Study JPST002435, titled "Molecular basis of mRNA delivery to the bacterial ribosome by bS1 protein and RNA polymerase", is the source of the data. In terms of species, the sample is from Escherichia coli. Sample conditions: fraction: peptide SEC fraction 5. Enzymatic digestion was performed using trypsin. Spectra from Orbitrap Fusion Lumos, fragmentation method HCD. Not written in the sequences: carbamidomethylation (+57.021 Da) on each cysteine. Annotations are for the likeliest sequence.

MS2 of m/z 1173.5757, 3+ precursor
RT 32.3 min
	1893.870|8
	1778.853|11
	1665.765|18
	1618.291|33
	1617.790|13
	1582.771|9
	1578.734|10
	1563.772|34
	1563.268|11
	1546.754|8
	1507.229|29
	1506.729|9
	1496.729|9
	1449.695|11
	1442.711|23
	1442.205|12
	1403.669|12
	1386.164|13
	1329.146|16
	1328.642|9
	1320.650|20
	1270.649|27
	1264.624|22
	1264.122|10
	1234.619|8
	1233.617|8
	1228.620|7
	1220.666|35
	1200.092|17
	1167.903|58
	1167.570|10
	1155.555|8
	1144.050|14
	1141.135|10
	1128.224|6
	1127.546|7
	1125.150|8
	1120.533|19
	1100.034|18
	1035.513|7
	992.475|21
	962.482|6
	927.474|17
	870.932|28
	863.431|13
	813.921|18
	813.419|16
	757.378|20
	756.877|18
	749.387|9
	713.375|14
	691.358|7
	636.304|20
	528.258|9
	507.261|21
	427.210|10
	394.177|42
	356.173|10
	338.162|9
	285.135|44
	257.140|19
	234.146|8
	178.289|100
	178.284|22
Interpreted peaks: {"y_2": 234.146, "y_3": 394.177, "y_4": 507.261, "y_5": 636.304, "y_6": 749.387, "y_7": 863.431, "y_8": 992.475, "y_9": 1120.533, "y_10": 1233.617, "y_11": 1320.650, "y_12": 1449.695, "y_13": 1578.734, "y_14": 1665.765, "y_15": 1778.853, "y_16": 1893.870, "y_24^2": 1403.669, "y_27^2": 1546.754, "y_29^2": 1617.790, "b_2": 285.135, "b_3": 356.173, "b_4": 427.210, "b_5": 528.258, "b_7": 713.375, "b_13^2": 691.358, "b_14^2": 756.877, "b_15^2": 813.419, "b_16^2": 870.932, "b_17^2": 927.474, "b_19^2": 1035.513, "b_20^2": 1100.034, "b_22^2": 1200.092, "b_23^2": 1264.122, "b_24^2": 1328.642, "b_26^2": 1442.205, "b_27^2": 1506.729, "b_28^2": 1563.268, "b_3-H2O": 338.162, "b_18-NH3^2": 962.482, "a_2": 257.140, "prec-H2O^3": 1167.570, "prec-NH3^3": 1167.903, "b_14^2 isotope": 757.378, "b_15^2 isotope": 813.921, "y_10 isotope": 1234.619, "b_23^2 isotope": 1264.624, "b_24^2 isotope": 1329.146, "b_26^2 isotope": 1442.711, "b_27^2 isotope": 1507.229, "b_28^2 isotope": 1563.772, "y_29^2 isotope": 1618.291}
Matches:
- HFAATGKPLFSSHMIDLSEESLQENIEICSK (secure)
Elemental formula: C153H240N40O51S2
Precursor mass error: +5.5 ppm
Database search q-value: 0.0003
Source protein: Fructose-bisphosphate aldolase class 2 (fbaA, P0AB72)
Location: 130-160
Protein's organism: Escherichia coli
Neutral mass: 3517.705 Da
Residues whose order the peaks leave open: H1-F2, G6-K7, P8-H13, S30-K31